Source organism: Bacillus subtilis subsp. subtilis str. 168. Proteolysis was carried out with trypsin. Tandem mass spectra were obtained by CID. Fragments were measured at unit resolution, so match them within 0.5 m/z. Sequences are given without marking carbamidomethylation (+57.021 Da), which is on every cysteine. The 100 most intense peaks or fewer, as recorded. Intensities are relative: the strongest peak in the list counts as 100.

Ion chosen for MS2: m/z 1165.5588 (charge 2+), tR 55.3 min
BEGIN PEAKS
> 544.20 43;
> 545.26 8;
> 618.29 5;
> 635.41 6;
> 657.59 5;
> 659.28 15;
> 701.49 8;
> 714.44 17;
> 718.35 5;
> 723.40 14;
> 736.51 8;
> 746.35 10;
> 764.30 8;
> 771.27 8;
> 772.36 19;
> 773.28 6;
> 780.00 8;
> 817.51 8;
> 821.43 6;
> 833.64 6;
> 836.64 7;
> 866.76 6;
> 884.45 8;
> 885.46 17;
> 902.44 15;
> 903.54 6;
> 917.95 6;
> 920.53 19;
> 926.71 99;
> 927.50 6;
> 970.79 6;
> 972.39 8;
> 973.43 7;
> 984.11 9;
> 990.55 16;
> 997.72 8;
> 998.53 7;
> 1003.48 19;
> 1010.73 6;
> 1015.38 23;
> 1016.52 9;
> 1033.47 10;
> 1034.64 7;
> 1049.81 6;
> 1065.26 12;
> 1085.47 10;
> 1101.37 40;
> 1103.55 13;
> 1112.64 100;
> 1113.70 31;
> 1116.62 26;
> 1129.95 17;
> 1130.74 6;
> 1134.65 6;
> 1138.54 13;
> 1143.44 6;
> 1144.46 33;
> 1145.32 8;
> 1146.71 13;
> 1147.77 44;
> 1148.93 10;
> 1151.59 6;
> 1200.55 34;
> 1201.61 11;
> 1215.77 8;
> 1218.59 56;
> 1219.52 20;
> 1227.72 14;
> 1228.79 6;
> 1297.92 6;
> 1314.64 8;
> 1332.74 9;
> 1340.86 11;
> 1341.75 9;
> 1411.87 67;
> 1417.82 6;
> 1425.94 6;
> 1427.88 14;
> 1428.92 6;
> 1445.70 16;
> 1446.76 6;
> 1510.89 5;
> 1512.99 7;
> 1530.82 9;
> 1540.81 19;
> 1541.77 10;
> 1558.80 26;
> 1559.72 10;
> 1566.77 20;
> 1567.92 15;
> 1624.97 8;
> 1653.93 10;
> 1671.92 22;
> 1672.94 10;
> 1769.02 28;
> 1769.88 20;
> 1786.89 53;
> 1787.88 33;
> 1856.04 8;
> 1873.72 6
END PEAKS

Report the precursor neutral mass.
2329.103 Da [(m/z − 1.00728) × 2].

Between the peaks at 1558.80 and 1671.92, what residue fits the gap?
That is a gap of 113.12, so it matches leucine or isoleucine (L/I) (residue mass 113.08).

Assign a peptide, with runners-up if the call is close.
EAYDREPELDNLLLDSYFK
Probability correct: 0.99

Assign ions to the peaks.
544.20 → y4
659.28 → y5
772.36 → y6
885.46 → y7
1112.64 → y9
1227.72 → y10
1340.86 → y11
1566.77 → y13
926.71 → y15²⁺
984.11 → y16²⁺
1101.37 → y18²⁺
635.41 → b5
764.30 → b6
990.55 → b8
1103.55 → b9
1218.59 → b10
1332.74 → b11
1445.70 → b12
723.40 → b12²⁺
1558.80 → b13
1671.92 → b14
1786.89 → b15
1873.72 → b16
618.29 → b5-NH3
746.35 → b6-H2O
972.39 → b8-H2O
1085.47 → b9-H2O
1200.55 → b10-H2O
1314.64 → b11-H2O
1540.81 → b13-H2O
1653.93 → b14-H2O
1769.02 → b15-H2O
1856.04 → b16-H2O
736.51 → a6
1530.82 → a13
545.26 → y4 isotope
773.28 → y6 isotope
1113.70 → y9 isotope
1201.61 → b10-H2O isotope
1219.52 → b10 isotope
1228.79 → y10 isotope
1341.75 → y11 isotope
1446.76 → b12 isotope
1559.72 → b13 isotope
1567.92 → y13 isotope
1672.94 → b14 isotope
1787.88 → b15 isotope

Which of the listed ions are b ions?
b5, b6, b8, b9, b10, b11, b12, b13, b14, b15 and b16.

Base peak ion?
m/z 1112.64 = y9; the last 9 residues (NLLLDSYFK), charge 1+.

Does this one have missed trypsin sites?
1 in total, after R5.